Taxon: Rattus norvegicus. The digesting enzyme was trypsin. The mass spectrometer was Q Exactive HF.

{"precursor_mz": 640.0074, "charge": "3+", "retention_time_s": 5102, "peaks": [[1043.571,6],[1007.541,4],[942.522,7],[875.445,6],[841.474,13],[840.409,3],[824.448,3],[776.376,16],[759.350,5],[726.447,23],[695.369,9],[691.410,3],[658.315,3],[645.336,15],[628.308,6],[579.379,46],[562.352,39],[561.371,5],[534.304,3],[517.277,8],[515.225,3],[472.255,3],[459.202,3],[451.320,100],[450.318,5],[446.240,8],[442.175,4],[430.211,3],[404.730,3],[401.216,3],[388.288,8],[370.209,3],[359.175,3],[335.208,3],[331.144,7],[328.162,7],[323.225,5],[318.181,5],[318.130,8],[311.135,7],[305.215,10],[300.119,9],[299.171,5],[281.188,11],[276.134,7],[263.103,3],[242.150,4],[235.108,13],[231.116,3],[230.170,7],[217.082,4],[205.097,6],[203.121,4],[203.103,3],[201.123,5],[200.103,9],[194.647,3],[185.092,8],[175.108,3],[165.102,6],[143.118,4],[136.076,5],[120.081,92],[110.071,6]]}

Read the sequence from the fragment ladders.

The neutral mass calculated from the precursor m/z 640.0074 and charge 3+ is 1917.000 Da.

Starting from water plus a proton (19.018), the y series reads from the C-terminus:
y1 451.320: +432.302 = K(+304.21)
y2 579.379: +128.059 = Q
y3 726.447: +147.068 = F
y4 841.474: +115.027 = D
y5 942.522: +101.048 = T
y6 1043.571: +101.049 = T
Last y -> MH+ (whole peptide): 874.44 = an open gap

For the b series, read from the N-terminus and start from a proton (1.007):
b2 205.097: +204.090 = perhaps F + G (order unknown)
b3 318.181: +113.084 = L/I
b4 446.240: +128.059 = Q
b5 517.277: +71.037 = A
b6 645.336: +128.059 = Q
b7 776.376: +131.040 = M
b8 875.445: +99.069 = V

That gives [204.090 Da]LQAQMVTTDFQK(+304.21); these steps do not settle the rest. Each L may be isoleucine.

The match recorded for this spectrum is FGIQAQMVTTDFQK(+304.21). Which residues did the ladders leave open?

FG accounts for the 204.090 gap (calc. 204.090).
The peptide's calculated mass is 1916.999 Da.

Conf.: almost certain, 99%
Annotation:
  120.08 imm(F)
  175.11 TT-CO internal
  185.09 TT-H2O internal
  200.10 QA internal
  201.12 VT internal
  203.10 TT internal
  203.12 MV-CO internal
  205.10 b2
  217.08 TD internal
  231.12 MV internal
  235.11 DF-CO internal
  242.15 IQ internal
  263.10 DF internal
  276.13 FQ internal
  299.17 GIQ internal
  300.12 TTD-H2O internal
  305.22 cleaved tag
  318.13 TTD internal
  318.18 b3
  328.16 QAQ internal
  331.14 AQM internal
  359.18 QMV internal
  370.21 GIQA internal
  430.21 AQMV internal
  446.24 b4
  451.32 y1
  459.20 QAQM internal
  517.28 b5
  561.37 y2-H2O
  562.35 y2-NH3
  579.38 y2
  628.31 b6-NH3
  645.34 b6
  726.45 y3
  759.35 b7-NH3
  776.38 b7
  824.45 y4-NH3
  841.47 y4
  875.45 b8
  942.52 y5
  1043.57 y6